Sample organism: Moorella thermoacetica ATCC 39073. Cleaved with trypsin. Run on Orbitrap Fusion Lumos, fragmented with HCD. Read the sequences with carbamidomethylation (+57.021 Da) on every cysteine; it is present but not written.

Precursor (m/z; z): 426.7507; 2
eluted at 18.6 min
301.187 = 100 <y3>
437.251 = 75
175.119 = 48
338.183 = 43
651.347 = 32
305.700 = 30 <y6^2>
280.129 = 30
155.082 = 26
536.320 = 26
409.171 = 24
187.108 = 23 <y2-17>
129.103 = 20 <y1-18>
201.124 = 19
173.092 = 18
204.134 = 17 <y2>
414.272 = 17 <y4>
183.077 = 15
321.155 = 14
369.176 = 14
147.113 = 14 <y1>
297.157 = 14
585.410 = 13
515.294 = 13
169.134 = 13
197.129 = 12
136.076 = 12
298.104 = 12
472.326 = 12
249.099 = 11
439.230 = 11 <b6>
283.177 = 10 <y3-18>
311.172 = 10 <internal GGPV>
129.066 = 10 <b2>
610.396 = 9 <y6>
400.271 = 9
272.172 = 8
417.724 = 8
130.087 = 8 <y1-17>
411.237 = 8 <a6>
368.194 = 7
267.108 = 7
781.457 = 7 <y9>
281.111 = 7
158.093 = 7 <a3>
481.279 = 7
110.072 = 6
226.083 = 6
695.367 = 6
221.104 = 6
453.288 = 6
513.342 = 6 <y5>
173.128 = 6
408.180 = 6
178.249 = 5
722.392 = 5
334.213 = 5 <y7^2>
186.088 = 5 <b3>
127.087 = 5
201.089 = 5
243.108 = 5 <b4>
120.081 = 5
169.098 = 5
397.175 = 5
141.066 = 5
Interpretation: AGGGPVIPGK, probability 0.99
Modifications: none
Molecular formula: C38H65N11O11
Theoretical neutral mass: 851.4865 Da
Matched intensity: 34%
Cleavages seen: 9 of 9
Observed mass: 851.487 Da
Order taken from the database: none